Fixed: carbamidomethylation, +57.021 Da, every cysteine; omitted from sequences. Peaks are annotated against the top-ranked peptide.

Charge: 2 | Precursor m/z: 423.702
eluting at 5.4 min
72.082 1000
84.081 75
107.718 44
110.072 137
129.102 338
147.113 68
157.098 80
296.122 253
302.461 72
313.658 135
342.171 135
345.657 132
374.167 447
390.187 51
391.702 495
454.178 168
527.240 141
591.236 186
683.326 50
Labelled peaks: 147.113 (y1), 454.178 (y3), 591.236 (y4), 296.122 (y4^2), 345.657 (y5^2), 374.167 (y6^2), 157.098 (b2), 527.240 (y4-64), 313.658 (y5-64^2), 683.326 (y6-64), 342.171 (y6-64^2), 129.102 (a2), 391.702 (prec-64^2), 72.082 (imm V), 84.081 (imm K-17), 110.072 (imm H)
Candidate peptides:
1) VGVHCM(ox)K	0.99
Modifications: oxidation on M6
Molecular formula: C34H59N11O10S2
Calculated monoisotopic mass: 845.3888 Da
Bonds covered: 5 of 6
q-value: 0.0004
From protein: Profilin (100114163, A0A7M7G7T1)
Order not fixed by the main ion series: C5-M6

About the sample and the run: Species: Nasonia vitripennis. The digest was prepared with trypsin. The spectra were recorded on Q Exactive HF.